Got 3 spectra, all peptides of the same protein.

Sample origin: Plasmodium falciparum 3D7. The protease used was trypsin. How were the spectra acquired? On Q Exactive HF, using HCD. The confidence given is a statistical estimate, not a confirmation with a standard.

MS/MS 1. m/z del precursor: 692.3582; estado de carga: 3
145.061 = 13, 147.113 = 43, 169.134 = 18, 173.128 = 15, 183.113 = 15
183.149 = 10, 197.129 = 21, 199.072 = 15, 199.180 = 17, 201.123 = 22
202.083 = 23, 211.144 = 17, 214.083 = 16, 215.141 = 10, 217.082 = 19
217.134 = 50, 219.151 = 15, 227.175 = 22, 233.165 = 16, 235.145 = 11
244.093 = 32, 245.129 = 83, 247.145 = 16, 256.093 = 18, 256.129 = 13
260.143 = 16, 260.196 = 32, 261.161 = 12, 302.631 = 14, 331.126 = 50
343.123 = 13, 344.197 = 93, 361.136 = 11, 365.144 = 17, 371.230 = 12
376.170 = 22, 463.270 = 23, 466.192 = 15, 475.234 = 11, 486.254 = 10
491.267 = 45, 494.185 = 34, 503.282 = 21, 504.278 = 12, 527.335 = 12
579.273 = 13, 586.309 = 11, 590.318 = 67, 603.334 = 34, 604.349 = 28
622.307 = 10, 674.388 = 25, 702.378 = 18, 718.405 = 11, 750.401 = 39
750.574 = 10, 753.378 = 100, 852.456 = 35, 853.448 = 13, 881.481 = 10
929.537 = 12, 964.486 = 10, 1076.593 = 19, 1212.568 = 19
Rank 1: KMPFVFLSGSEVYSNEIK - 99%
Fragment assignments: [(147.11, "y1+"), (260.20, "y2+"), (503.28, "y4+"), (590.32, "y5+"), (753.38, "y6+"), (852.46, "y7+"), (1212.57, "y11+"), (260.14, "b2+"), (603.33, "b5+"), (750.40, "b6+"), (504.28, "b9++"), (371.23, "y3-H2O+"), (486.25, "b4-H2O+"), (586.31, "b5-NH3+"), (331.13, "internal-SNE"), (344.20, "internal-PFV"), (361.14, "internal-SGSE"), (365.14, "internal-YSN"), (376.17, "internal-MPF"), (491.27, "internal-PFVF"), (494.19, "internal-YSNE"), (604.35, "internal-PFVFL")]

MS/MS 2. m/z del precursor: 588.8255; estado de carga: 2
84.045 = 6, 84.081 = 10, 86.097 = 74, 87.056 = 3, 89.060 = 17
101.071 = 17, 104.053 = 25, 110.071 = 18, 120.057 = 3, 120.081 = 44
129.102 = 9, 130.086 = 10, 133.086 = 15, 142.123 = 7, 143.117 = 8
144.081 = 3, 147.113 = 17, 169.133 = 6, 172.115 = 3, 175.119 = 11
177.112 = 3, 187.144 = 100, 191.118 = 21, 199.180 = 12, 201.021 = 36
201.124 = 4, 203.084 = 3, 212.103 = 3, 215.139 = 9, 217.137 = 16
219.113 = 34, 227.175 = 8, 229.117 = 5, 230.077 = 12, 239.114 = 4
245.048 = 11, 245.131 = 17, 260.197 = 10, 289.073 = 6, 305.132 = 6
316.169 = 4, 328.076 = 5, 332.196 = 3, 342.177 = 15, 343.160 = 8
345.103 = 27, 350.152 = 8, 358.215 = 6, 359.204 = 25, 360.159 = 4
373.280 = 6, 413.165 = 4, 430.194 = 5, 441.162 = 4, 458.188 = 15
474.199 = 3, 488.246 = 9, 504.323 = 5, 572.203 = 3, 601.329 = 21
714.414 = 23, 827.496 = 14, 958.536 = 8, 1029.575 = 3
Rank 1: FAMLLLEPSR - 99%
Fragment assignments: [(175.12, "y1+"), (359.20, "y3+"), (488.25, "y4+"), (601.33, "y5+"), (714.41, "y6+"), (827.50, "y7+"), (958.54, "y8+"), (1029.58, "y9+"), (219.11, "b2+"), (350.15, "b3+"), (342.18, "y3-NH3+"), (191.12, "a2+"), (316.17, "internal-AML"), (358.22, "internal-MLL"), (84.05, "immonium E-H2O"), (86.10, "immonium L/I"), (104.05, "immonium M"), (120.08, "immonium F")]

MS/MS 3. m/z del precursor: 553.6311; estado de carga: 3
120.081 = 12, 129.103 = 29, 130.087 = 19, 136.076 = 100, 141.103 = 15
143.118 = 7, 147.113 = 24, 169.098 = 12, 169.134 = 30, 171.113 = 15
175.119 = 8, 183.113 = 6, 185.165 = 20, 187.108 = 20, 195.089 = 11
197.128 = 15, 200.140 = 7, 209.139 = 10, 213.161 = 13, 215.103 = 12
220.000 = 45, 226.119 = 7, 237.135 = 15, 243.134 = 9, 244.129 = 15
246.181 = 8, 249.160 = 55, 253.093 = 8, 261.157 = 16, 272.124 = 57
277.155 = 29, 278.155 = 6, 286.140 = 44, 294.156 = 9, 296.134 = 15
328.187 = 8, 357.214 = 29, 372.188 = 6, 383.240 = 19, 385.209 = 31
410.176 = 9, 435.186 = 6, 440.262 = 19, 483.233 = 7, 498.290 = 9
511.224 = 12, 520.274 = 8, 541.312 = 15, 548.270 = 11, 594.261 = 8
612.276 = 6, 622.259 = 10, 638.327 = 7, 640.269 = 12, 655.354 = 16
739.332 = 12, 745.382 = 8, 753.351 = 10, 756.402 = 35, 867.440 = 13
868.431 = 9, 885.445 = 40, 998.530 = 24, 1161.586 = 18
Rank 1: IGDVIYIETNTGHVK - 99%
Fragment assignments: [(147.11, "y1+"), (246.18, "y2+"), (383.24, "y3+"), (440.26, "y4+"), (541.31, "y5+"), (655.35, "y6+"), (756.40, "y7+"), (885.45, "y8+"), (998.53, "y9+"), (1161.59, "y10+"), (171.11, "b2+"), (286.14, "b3+"), (385.21, "b4+"), (498.29, "b5+"), (129.10, "y1-H2O+"), (130.09, "y1-NH3+"), (638.33, "y6-NH3+"), (867.44, "y8-H2O+"), (143.12, "a2+"), (357.21, "a4+"), (185.17, "internal-VI-CO"), (187.11, "internal-DV-CO"), (195.09, "internal-GH"), (209.14, "internal-HV-CO"), (213.16, "internal-VI"), (215.10, "internal-DV"), (237.14, "internal-HV"), (243.13, "internal-IE"), (249.16, "internal-IY-CO"), (272.12, "internal-GDV"), (277.16, "internal-IY"), (294.16, "internal-GHV"), (296.13, "internal-TGH"), (328.19, "internal-DVI"), (410.18, "internal-NTGH"), (136.08, "immonium Y")]

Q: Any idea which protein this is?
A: RuvB-like helicase (PF3D7_1106000, Q8IIU3).

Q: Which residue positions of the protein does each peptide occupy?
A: KMPFVFLSGSEVYSNEIK (109-126), IGDVIYIETNTGHVK (207-221), FAMLLLEPSR (424-433).

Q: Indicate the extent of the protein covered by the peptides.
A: In residues: 43 of 475, or 9%.